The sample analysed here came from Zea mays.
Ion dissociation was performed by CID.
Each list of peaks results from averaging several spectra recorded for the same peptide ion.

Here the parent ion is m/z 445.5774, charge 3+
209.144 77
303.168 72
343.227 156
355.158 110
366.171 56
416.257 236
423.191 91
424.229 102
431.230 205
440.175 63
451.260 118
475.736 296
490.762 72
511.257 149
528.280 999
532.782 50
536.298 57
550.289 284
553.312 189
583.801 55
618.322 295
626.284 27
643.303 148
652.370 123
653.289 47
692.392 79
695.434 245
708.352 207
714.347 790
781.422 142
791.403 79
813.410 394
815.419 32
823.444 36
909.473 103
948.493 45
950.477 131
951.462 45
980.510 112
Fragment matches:
528.280 y5
714.347 y7
813.410 y8
475.736 y9++
618.322 y12++
431.230 y4
511.257 y5-NH3
643.303 y6
950.477 y9
451.260 internal TIHV
423.191 internal HVAD
692.392 b7
303.168 y3
626.284 y6-NH3
ID: VATIHVADPQGAR [very high, 99%]
Molecular formula: C57H95N19O18; Intensity explained: 58%; Bonds covered: 8 of 12